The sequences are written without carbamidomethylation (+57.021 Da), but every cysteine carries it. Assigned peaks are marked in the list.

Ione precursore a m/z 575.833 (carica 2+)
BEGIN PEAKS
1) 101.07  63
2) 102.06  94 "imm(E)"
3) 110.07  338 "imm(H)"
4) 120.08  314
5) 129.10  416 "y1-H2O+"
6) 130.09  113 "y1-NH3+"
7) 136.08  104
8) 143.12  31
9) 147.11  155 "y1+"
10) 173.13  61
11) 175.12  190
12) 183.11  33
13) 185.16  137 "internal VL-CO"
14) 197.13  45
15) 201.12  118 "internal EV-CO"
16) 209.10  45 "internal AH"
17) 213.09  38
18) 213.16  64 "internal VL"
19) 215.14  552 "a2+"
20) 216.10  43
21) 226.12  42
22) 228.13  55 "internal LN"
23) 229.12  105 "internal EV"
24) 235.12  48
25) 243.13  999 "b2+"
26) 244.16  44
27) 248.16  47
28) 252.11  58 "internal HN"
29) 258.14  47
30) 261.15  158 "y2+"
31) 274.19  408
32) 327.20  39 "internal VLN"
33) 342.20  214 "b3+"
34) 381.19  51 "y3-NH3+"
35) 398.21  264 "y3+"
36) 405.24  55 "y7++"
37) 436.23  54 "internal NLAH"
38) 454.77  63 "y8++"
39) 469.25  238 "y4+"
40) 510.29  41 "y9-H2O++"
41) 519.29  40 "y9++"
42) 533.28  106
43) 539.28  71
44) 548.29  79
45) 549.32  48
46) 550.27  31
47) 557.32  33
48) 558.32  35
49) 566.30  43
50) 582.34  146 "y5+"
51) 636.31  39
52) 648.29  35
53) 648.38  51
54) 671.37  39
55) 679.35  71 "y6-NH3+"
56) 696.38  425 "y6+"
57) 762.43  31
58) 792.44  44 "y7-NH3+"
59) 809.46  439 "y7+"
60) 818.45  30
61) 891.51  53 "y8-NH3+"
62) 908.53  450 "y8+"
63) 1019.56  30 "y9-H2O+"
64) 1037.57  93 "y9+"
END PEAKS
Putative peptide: LEVLNLAHNK (99%)
PTMs: none
Chemical formula: C51H87N15O15
Calculated mass: 1149.6506 Da
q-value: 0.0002
Observed mass: 1149.651 Da
Residues whose order the peaks leave open: none

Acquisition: Digest: trypsin. Spectra were acquired on Q Exactive HF-X.